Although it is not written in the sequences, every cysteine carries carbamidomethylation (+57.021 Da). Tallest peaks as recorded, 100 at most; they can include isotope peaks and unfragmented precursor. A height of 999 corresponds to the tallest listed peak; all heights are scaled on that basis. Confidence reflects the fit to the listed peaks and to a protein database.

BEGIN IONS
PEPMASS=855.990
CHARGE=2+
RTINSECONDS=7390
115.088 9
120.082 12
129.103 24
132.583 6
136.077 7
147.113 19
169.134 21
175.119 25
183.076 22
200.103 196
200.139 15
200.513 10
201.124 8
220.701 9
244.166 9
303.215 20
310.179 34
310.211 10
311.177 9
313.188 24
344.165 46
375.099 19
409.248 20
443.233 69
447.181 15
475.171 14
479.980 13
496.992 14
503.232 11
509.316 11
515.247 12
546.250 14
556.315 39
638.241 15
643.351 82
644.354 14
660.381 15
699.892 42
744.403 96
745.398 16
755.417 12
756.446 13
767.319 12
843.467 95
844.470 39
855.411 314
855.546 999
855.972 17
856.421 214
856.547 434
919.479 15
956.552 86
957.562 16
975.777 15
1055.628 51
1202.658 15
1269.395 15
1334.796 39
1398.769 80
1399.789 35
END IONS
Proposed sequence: AQLPVM(+15.99)VIVTPQDRK (confidence 90%)
Mods: oxidation on M6; Theoretical neutral mass: 1709.9498 Da; Cleavages seen: 10 of 14; Source protein: Nucleolar protein 6 (NOL6, Q9H6R4); Residues: 942-956; Species: Homo sapiens; Residues the ladder does not order: A1-Q2, P4-V5, P11-D13
Peaks accounted for: 129.103 = y1-H2O; 147.113 = y1; 183.076 = b2-NH3; 200.103 = b2; 201.124 = int VT; 303.215 = y2; 310.211 = int LPV; 313.188 = b3; 344.165 = int PVM(+15.99); 443.233 = int PVM(+15.99)V; 509.316 = b5; 556.315 = int PVM(+15.99)VI; 643.351 = y5; 644.354 = y5 13C; 699.892 = y12^2+; 744.403 = y6; 755.417 = b7; 756.446 = y13^2+; 843.467 = y7; 844.470 = y7 13C; 956.552 = y8; 957.562 = y8 13C; 1055.628 = y9; 1202.658 = y10; 1398.769 = y12

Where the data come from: The sample analysed here came from Homo sapiens. Recorded for this sample: strain: HEK293T; material: cells; method: Q Exactive, data-dependent MS/MS. Proteins were proteolysed with trypsin. MS/MS fragmentation: HCD.